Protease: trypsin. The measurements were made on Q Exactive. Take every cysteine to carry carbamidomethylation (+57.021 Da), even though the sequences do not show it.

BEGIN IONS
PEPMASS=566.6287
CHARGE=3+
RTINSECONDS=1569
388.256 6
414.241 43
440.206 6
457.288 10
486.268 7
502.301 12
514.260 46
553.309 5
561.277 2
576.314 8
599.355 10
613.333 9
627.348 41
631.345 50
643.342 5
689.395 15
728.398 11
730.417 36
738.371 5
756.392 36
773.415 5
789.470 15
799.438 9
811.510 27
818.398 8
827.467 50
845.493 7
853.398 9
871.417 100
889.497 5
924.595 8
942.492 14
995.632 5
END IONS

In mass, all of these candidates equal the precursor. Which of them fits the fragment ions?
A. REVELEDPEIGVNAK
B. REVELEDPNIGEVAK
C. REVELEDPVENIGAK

C fits best.

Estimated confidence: near certain
Annotated peaks: 871.417 [b7], 631.345 [y6], 827.467 [y8], 514.260 [b4], 414.241 [y8 2+], 627.348 [b5], 756.392 [b6], 730.417 [y7], 942.492 [y9], 502.301 [y5], 728.398 [a6], 599.355 [a5], 853.398 [b7-H2O], 613.333 [y6-H2O], 486.268 [a4], 388.256 [y4], 738.371 [b6-H2O]